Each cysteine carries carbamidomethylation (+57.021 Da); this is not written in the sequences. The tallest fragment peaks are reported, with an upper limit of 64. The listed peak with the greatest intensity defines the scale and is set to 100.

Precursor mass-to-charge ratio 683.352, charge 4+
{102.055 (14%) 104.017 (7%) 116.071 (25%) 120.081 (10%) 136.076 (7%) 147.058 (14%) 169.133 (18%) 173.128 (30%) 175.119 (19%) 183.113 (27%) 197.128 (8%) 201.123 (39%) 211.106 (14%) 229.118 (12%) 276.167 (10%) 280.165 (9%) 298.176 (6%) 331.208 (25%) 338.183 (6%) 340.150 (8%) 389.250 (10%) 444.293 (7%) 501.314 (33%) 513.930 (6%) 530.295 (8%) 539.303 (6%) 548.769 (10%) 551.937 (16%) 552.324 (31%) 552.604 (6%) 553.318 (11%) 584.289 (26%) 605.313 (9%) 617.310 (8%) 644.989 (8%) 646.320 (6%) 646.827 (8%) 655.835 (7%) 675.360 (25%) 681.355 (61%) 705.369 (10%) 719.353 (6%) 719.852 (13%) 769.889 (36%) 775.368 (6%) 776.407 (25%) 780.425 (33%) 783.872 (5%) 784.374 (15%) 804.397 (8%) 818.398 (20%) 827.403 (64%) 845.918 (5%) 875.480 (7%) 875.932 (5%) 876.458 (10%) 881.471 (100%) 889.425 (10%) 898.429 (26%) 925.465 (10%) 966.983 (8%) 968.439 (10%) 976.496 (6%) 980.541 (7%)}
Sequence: ARVECQSHKLTVEDPVTVEYITR
Match confidence: secure, 99%
Elemental formula: C117H192N34O39S
Theoretical neutral mass: 2729.3807 Da
Share of listed intensity explained: 65%
Bonds covered: 14 of 22
Protein: Proteasome subunit alpha-type 8 (PSMA8, Q8TAA3)
Position in protein: 95-117
Fragment ions:
175.119 → y1
276.167 → y2
389.250 → y3
681.355 → y5
780.425 → y6
881.471 → y7
980.541 → y8
539.303 → y9++
968.439 → b8
548.769 → b9++
605.313 → b10++
655.835 → b11++
705.369 → b12++
769.889 → b13++
827.403 → b14++
551.937 → b14+++
875.932 → b15++
584.289 → b15+++
925.465 → b16++
617.310 → b16+++
530.295 → y9-H2O++
646.827 → b11-H2O++
818.398 → b14-H2O++
966.983 → b17-H2O++
169.133 → internal PV-CO
173.128 → internal TV-CO
183.113 → internal TV-H2O
197.128 → internal PV
201.123 → internal TV
211.106 → internal VE-H2O
229.118 → internal VE
280.165 → internal PVT-H2O
298.176 → internal PVT
102.055 → imm E
136.076 → imm Y

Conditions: The sample was obtained from Homo sapiens. The sample: material: ejaculated spermatozoa. The protease used was trypsin. Fragmentation technique: HCD.